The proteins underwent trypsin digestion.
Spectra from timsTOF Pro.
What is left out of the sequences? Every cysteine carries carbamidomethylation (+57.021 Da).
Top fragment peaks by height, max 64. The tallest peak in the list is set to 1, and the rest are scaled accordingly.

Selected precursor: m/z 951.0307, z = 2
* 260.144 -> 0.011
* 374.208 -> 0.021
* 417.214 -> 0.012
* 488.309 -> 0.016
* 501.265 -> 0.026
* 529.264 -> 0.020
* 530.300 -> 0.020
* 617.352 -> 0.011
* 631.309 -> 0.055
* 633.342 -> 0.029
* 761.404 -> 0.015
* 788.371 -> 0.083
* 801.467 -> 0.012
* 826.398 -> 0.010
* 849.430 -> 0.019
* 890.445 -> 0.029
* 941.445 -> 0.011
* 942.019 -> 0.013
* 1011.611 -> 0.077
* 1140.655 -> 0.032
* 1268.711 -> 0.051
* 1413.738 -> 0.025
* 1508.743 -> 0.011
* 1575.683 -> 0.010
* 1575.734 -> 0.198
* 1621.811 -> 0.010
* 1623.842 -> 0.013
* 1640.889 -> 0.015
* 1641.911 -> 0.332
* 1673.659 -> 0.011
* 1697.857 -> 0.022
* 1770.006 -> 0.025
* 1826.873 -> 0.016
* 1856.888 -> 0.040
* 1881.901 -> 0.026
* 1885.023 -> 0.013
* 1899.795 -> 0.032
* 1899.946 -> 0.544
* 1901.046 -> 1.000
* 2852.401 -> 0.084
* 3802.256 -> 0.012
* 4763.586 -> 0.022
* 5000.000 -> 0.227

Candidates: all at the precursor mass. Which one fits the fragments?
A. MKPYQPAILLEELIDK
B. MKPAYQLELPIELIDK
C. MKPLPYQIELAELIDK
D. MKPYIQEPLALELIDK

It is D, MKPYIQEPLALELIDK.

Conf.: almost certain, 99%
Annotation:
mz,ion
260.144,b2+
374.208,int(PYI)
488.309,y4+
617.352,y5+
631.309,int(PYIQE)
633.342,b5+
761.404,b6+
801.467,y7+
890.445,b7+
942.019,prec-H2O++
1011.611,y9+
1140.655,y10+
1268.711,y11+
1413.738,b12+
1641.911,y14+
1770.006,y15+
1901.046,prec+